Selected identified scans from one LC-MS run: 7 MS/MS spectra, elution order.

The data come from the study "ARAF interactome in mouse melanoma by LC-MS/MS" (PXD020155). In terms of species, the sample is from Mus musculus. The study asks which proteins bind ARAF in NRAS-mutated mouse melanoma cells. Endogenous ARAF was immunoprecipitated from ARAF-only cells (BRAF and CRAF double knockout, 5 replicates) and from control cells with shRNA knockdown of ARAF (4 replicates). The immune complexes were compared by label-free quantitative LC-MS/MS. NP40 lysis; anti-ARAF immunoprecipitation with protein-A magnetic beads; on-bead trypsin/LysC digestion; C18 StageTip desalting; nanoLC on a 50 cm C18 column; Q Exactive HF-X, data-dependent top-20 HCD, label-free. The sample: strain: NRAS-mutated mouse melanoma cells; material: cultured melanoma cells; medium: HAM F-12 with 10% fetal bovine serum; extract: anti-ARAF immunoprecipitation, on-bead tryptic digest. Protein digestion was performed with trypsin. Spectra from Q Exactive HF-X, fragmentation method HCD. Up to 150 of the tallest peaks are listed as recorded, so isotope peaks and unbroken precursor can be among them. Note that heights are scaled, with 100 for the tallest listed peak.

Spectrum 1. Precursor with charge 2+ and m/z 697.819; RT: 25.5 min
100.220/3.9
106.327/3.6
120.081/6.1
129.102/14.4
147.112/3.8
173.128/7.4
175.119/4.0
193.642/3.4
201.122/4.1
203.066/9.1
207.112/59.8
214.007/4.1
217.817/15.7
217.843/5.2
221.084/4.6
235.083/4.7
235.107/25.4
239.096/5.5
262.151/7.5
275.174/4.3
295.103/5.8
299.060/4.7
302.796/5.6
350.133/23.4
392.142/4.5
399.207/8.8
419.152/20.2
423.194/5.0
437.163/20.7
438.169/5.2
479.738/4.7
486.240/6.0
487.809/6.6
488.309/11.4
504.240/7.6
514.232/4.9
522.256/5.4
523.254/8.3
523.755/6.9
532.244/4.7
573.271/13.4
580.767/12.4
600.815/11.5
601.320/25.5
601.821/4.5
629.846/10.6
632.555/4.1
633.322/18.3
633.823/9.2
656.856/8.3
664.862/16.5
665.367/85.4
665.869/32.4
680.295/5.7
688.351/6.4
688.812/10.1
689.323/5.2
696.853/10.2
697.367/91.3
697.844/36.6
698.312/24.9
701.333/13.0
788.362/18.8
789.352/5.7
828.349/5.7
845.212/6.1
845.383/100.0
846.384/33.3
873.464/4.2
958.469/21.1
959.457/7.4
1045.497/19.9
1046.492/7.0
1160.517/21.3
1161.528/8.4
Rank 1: SFDSLGSQSSHSR
Posterior probability: 0.99
Other contenders: none found
Backbone bonds with an ion: 11 of 12 | Precursor neutral mass: 1393.623 Da | Residues whose order the peaks leave open: S1-F2
Explained peaks:
imm. F	120.081
internal SL-CO	173.128
y1	175.119
internal SL	201.122
internal DS	203.066
a2	207.112
b2	235.107
y2	262.151
b3	350.133
y3	399.207
b4-H2O	419.152
y8++	423.194
b4	437.163
b4 13C	438.169
y9++	479.738
y4	486.240
y10++	523.254
y10++ 13C	523.755
b5-H2O	532.244
y5	573.271
y11++	580.767
parent-H2O++	688.812
y6	701.333
y7	788.362
y8-NH3	828.349
y8	845.383
y8 13C	846.384
y9	958.469
y10	1045.497
y10 13C	1046.492
y11	1160.517
y11 13C	1161.528

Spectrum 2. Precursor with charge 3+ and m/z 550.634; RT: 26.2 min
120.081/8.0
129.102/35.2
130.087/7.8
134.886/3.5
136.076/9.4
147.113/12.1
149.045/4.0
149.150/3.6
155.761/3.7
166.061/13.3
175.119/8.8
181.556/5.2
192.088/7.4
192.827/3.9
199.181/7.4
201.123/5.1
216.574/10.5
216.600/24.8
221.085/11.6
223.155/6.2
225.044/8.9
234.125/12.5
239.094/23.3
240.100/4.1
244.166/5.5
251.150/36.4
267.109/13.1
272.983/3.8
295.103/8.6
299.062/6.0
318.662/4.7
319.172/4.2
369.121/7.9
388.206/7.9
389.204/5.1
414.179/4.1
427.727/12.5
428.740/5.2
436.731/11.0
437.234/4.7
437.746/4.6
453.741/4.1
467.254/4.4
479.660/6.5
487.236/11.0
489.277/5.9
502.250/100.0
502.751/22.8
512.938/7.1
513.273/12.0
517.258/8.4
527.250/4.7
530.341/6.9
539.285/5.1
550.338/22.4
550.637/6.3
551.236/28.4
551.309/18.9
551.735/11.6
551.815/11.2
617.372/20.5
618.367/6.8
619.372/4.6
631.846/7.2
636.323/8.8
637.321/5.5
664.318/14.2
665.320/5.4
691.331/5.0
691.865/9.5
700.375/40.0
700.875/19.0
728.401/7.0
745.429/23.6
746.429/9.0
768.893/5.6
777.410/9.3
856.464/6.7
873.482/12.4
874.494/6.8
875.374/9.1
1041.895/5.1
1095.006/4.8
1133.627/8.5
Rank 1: LHHEFLQQSLRNK
Posterior probability: 0.99
Other contenders: none found
Backbone bonds with an ion: 10 of 12 | Precursor neutral mass: 1648.880 Da | Residues whose order the peaks leave open: L10-N12
Explained peaks:
imm. F	120.081
y1-H2O	129.102
y1-NH3	130.087
y1	147.113
a2	223.155
b2	251.150
b3	388.206
b6++	389.204
internal HEF	414.179
y7-NH3++	428.740
y11+++	467.254
y12+++	512.938
y12+++ 13C	513.273
b4	517.258
y4	530.341
parent+++	550.637
internal HHEF	551.236
y5	617.372
y10++	631.846
a5	636.323
a5 13C	637.321
b5	664.318
b5 13C	665.320
y11-NH3++	691.865
y11++	700.375
y11++ 13C	700.875
y6-NH3	728.401
y6	745.429
y6 13C	746.429
y12++	768.893
b6	777.410
y7-NH3	856.464
y7	873.482
y9	1133.627

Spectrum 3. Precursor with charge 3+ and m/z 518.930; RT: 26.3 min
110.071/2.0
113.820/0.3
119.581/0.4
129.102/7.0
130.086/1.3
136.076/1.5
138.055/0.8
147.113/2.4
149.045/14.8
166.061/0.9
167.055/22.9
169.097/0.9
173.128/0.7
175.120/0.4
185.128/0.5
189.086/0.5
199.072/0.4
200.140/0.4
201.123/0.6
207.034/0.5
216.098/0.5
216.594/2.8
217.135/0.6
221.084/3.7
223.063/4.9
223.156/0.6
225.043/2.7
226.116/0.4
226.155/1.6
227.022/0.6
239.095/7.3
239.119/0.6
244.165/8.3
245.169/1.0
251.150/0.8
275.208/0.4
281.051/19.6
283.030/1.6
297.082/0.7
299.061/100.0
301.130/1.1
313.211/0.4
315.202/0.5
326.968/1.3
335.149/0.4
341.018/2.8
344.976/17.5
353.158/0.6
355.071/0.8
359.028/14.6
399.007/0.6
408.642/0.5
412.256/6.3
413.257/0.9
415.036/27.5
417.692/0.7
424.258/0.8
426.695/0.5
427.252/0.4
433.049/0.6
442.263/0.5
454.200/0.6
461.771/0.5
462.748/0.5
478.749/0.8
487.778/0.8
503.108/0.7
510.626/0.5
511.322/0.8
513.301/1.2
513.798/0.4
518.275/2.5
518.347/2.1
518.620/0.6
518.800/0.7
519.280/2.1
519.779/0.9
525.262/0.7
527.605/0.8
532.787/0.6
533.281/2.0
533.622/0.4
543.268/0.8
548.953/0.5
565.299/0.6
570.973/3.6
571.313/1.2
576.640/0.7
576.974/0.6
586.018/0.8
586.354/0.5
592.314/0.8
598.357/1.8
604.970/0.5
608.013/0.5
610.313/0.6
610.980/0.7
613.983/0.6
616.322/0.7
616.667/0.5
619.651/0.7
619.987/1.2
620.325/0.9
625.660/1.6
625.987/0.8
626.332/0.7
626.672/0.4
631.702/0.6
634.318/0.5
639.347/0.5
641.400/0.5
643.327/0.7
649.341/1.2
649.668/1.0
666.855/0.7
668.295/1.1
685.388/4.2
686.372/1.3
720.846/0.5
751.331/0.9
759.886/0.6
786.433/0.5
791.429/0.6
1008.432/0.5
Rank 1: SQHTVDTTSSVPAPK
Posterior probability: 0.90
Other contenders: none found
Backbone bonds with an ion: 12 of 14 | Precursor neutral mass: 1553.768 Da | Residues whose order the peaks leave open: S1-Q2, V5-D6
Explained peaks:
imm. H	110.071
y1-H2O	129.102
y1-NH3	130.086
y1	147.113
b2-NH3	199.072
b2	216.098
y2-H2O	226.155
y2	244.165
y2 13C	245.169
y3	315.202
b3-H2O	335.149
b3	353.158
y4	412.256
y4 13C	413.257
b8-H2O++	426.695
b4	454.200
y5	511.322
y6	598.357
b6	668.295
y7	685.388
b7-H2O	751.331
y8	786.433

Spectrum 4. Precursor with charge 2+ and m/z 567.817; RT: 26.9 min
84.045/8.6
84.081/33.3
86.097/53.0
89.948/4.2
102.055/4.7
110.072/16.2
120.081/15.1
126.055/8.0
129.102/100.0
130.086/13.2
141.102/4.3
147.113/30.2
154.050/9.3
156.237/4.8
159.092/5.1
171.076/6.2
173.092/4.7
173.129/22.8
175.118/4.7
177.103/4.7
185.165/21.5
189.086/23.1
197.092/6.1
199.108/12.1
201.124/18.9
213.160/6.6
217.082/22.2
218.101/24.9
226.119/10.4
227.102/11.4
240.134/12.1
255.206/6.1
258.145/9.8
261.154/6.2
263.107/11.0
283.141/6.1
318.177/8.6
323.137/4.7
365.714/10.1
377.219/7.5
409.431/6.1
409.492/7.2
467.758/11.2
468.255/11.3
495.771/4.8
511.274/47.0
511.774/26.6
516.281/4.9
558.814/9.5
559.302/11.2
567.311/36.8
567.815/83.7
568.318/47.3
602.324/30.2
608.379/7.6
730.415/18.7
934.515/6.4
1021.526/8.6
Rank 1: ISGFKGGGLGNK
Posterior probability: 0.99
Other contenders: none found
Backbone bonds with an ion: 8 of 11 | Precursor neutral mass: 1133.619 Da | Residues whose order the peaks leave open: G6-L9
Explained peaks:
imm. K-NH3	84.081
imm. L/I	86.097
imm. F	120.081
y1-H2O	129.102
y1-NH3	130.086
y1	147.113
a2	173.129
b2	201.124
b3-H2O	240.134
b3	258.145
y2	261.154
y3	318.177
y8++	365.714
y10++	467.758
y10++ 13C	468.255
y11++	511.274
y11++ 13C	511.774
b5-NH3	516.281
parent-H2O++	558.814
parent-NH3++	559.302
parent++	567.815
parent++ 13C	568.318
y7	602.324
y8	730.415
y10	934.515

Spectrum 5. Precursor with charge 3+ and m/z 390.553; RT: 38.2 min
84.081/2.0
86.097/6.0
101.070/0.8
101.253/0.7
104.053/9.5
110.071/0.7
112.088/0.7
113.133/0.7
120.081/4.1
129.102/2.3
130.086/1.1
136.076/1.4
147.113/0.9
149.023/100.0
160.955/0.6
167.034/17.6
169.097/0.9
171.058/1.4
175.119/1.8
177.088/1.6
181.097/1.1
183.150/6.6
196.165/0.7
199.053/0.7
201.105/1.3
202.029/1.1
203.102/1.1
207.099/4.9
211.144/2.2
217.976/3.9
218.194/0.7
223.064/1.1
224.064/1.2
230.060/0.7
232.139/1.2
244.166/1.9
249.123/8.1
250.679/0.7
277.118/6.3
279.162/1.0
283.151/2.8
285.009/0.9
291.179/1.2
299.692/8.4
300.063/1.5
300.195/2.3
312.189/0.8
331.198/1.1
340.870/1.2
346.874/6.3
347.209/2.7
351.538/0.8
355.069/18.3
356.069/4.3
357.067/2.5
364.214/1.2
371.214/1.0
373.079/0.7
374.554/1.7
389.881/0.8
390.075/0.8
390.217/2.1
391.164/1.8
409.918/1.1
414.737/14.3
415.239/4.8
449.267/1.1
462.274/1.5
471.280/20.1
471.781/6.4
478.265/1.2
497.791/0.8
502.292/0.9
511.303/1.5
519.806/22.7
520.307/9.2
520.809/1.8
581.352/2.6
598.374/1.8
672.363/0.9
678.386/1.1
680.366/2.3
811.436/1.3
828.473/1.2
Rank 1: MPLTEPLRGR
Posterior probability: 0.99
Other contenders: none found
Backbone bonds with an ion: 7 of 9 | Precursor neutral mass: 1168.637 Da | Residues whose order the peaks leave open: P6-R8
Explained peaks:
imm. L/I	86.097
imm. M	104.053
imm. R-NH3	112.088
y1	175.119
a2	201.105
y2	232.139
y5-NH3++	291.179
y5++	299.692
y5++ 13C	300.195
internal PLT	312.189
y9+++	346.874
y9+++ 13C	347.209
y6++	364.214
y3-NH3	371.214
y7++	414.737
y7++ 13C	415.239
y8-H2O++	462.274
y8++	471.280
y8++ 13C	471.781
y9++	519.806
y9++ 13C	520.307
y9++ 13C2	520.809
y5-NH3	581.352
y5	598.374
y7-NH3	811.436
y7	828.473

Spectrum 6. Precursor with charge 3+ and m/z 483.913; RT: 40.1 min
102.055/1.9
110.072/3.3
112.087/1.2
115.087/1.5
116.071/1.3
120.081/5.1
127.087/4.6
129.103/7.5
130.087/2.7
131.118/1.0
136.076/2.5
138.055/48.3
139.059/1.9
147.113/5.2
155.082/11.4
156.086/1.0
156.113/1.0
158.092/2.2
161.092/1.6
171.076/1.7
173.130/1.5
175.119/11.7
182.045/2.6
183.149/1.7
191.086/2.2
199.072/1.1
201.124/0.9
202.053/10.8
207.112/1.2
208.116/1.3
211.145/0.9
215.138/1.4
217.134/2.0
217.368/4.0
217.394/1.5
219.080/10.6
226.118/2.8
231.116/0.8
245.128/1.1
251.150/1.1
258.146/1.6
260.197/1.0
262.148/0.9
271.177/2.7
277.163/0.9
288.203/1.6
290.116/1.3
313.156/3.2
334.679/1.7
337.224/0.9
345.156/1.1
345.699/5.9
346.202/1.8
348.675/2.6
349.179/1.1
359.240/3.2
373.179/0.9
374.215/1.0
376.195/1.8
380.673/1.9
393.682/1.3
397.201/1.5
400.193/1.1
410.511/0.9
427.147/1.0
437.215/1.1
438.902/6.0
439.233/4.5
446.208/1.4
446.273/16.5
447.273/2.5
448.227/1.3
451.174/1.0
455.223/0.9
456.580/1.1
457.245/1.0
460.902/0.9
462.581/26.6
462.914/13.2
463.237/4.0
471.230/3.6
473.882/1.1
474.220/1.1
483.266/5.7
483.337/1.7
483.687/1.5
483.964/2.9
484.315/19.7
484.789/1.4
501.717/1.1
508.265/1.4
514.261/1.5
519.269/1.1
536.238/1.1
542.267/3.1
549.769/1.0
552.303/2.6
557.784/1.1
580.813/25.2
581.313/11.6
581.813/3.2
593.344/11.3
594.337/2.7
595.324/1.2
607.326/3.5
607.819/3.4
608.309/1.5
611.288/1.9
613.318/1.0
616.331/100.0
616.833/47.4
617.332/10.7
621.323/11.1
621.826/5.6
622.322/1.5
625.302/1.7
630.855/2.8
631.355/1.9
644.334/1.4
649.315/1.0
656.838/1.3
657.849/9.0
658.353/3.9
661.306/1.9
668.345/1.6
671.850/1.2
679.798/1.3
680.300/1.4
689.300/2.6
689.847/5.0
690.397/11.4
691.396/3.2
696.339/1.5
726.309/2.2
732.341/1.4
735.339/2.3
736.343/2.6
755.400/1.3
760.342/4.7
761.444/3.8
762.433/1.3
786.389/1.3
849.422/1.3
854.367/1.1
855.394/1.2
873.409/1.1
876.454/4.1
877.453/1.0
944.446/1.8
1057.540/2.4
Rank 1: AM[Oxidation]AGARDAPFSALR
Posterior probability: 0.99
Other contenders: none found
Backbone bonds with an ion: 12 of 13 | Precursor neutral mass: 1448.717 Da | Residues whose order the peaks leave open: A5-R6
Explained peaks:
imm. R-NH3	112.087
imm. F	120.081
b2-CH4SO	155.082
b2-CH4SO 13C	156.086
y1-NH3	158.092
y1	175.119
a2	191.086
internal PF-CO	217.134
b2	219.080
b3-CH4SO	226.118
internal PF	245.128
y2-NH3	271.177
y2	288.203
b3	290.116
b7++	345.156
y6++	345.699
y6++ 13C	346.202
y3	359.240
b8++	380.673
internal GARD	400.193
y4	446.273
y4 13C	447.273
parent-CH4SO+++	462.581
parent-CH4SO+++ 13C	462.914
y9-NH3++	508.265
y10++	552.303
y11++	580.813
y11++ 13C	581.313
y11++ 13C2	581.813
y5	593.344
y12-H2O++	607.326
y12-NH3++	607.819
y12++	616.331
y12++ 13C	616.833
y12++ 13C2	617.332
b7-CH4SO	625.302
y13-CH4SO++	657.849
y13-CH4SO++ 13C	658.353
a7	661.306
b7	689.300
y13++	689.847
y6	690.397
y6 13C	691.396
b8-CH4SO	696.339
b8	760.342
y8	876.454
y8 13C	877.453

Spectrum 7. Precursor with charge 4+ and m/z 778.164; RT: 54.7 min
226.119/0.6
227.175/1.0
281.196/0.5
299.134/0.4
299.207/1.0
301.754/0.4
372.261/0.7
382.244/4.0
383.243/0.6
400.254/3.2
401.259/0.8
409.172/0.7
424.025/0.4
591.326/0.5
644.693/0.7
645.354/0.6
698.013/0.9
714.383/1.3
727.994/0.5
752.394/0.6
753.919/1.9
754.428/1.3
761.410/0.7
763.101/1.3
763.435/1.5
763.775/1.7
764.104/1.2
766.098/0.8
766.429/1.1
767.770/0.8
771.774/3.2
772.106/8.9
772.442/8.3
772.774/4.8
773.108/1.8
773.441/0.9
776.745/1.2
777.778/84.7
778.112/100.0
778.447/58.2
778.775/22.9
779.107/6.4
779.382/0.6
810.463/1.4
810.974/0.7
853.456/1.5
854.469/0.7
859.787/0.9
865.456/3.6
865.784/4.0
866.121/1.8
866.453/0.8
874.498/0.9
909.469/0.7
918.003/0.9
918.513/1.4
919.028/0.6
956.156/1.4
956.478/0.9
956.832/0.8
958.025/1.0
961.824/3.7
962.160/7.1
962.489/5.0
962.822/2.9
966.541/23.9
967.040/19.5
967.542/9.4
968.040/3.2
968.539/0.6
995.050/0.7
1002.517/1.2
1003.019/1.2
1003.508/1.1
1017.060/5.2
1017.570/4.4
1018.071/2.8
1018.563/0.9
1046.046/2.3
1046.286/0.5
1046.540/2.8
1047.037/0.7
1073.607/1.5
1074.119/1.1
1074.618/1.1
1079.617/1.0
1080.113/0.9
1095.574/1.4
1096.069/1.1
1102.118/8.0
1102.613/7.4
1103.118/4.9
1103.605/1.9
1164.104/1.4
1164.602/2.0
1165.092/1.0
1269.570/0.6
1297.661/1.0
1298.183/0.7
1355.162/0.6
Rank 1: LIGTMPGIHVSPEQQQQQLHSLREQVR
Posterior probability: 0.90
Other contenders: none found
Backbone bonds with an ion: 7 of 26 | Precursor neutral mass: 3108.627 Da | Residues whose order the peaks leave open: G3-M5, P6-I8, P12-Q15, Q16-R27
Explained peaks:
b2	227.175
y12-H2O++	752.394
y12++	761.410
y22+++	865.456
y22+++ 13C	865.784
y22+++ 13C2	866.121
y22+++ 13C3	866.453
y25+++	961.824
y25+++ 13C	962.160
y25+++ 13C2	962.489
y25+++ 13C3	962.822
y16++	1002.517
y16++ 13C	1003.019
y17++	1046.046
y17++ 13C	1046.540
y17++ 13C2	1047.037
y18++	1095.574
y18++ 13C	1096.069
y19++	1164.104
y19++ 13C	1164.602
y22++	1297.661